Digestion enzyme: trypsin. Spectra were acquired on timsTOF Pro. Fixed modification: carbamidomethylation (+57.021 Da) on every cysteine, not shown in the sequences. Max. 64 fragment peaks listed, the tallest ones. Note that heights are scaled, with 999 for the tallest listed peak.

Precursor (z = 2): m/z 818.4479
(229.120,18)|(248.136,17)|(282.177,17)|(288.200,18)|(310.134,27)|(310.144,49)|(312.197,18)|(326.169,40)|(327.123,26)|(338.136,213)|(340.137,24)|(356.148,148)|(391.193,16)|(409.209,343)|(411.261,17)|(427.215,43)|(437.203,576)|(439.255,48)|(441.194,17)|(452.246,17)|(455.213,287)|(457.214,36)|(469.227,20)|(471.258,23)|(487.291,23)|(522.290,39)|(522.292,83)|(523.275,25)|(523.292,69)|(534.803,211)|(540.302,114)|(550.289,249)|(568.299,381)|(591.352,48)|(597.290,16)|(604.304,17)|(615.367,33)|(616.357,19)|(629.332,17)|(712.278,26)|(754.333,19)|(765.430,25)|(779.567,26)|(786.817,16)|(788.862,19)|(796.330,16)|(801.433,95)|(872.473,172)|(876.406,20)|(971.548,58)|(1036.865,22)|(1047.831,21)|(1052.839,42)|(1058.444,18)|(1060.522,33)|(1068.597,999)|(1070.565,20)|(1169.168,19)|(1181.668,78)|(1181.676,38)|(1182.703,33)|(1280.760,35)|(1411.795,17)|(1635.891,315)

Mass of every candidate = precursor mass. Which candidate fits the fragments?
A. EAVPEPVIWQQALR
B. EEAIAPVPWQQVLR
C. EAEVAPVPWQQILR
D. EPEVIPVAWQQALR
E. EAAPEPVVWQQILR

D; EPEVIPVAWQQALR.

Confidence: 99%
Ions assigned: y9 = 1068.597, b4-H2O = 437.203, b5 = 568.299, precursor = 1635.891, b4 = 455.213, b5-H2O = 550.289, b3-H2O = 338.136, y9++ = 534.803, y7 = 872.473, b3 = 356.148, a5 = 540.302, y6 = 801.433, y8 = 971.548, int PEVI = 439.255, y10++ = 591.352, int PEV = 326.169, y10 = 1181.676, y11 = 1280.760, y5 = 615.367, y4 = 487.291, int EV = 229.120, y2 = 288.200